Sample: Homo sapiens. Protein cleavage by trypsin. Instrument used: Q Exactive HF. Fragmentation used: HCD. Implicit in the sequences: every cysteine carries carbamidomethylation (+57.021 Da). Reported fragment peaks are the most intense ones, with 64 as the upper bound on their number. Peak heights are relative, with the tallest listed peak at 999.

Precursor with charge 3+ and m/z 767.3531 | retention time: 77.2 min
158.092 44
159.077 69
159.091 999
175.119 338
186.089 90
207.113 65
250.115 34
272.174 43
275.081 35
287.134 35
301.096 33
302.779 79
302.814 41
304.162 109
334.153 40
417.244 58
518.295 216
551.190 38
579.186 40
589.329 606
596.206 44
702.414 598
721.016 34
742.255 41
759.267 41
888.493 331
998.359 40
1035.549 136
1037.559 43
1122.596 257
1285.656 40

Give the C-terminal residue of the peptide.
R = arginine.

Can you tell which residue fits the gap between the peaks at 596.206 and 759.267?
They sit 163.061 apart, and that matches tyrosine (Y) (residue mass 163.063).

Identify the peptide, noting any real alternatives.
GTCNYYANAYSFWLATIER - secure

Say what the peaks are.
y1 at 175.119; y2 at 304.162; y3 at 417.244; y4 at 518.295; y5 at 589.329; y6 at 702.414; y7 at 888.493; y8 at 1035.549; y9 at 1122.596; y10 at 1285.656; b2 at 159.077; b5 at 596.206; b6 at 759.267; y1-NH3 at 158.092; y2-NH3 at 287.134; b3-H2O at 301.096; b5-NH3 at 579.186; b6-NH3 at 742.255; b9-NH3 at 998.359; internal AN at 186.089; internal CN at 275.081; internal FW at 334.153; W immonium at 159.091

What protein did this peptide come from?
Collagen alpha-1(IV) chain (COL4A1, P02462), residues 1620 to 1638.